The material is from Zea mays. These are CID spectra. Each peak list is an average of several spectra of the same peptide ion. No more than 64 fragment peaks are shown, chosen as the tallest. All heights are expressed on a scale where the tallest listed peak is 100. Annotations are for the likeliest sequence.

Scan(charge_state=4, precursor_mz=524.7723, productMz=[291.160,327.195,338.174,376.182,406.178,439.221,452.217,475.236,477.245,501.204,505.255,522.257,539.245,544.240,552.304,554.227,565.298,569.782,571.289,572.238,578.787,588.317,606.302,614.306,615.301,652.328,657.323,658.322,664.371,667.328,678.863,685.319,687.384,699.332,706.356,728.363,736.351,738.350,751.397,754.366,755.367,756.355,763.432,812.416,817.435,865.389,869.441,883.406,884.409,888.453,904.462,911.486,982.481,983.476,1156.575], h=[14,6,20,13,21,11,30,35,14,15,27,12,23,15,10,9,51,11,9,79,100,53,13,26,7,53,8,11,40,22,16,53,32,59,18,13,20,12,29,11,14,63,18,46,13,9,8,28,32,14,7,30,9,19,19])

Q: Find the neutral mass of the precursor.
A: The neutral mass is 2095.060 Da, from (m/z − 1.00728) × 4.

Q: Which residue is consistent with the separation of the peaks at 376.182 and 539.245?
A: The separation is 163.063, consistent with tyrosine (Y) at residue mass 163.063.

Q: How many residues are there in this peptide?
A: Number of residues: 19.

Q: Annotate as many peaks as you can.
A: {"376.18": "y3", "539.25": "y4", "652.33": "y5", "751.40": "y6", "888.45": "y7", "1156.58": "y10", "578.79": "y10++", "614.31": "y11++", "706.36": "y13++", "501.20": "b4", "572.24": "b5", "685.32": "b6", "756.36": "b7", "869.44": "b8", "904.46": "b17++", "569.78": "y10-H2O++", "554.23": "b5-H2O", "738.35": "b7-H2O", "544.24": "a5", "657.32": "a6", "728.36": "a7", "406.18": "int(PGNH)"}

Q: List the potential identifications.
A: HFTDAIALAPGNHVLYSNR
Reliability: very high, 99%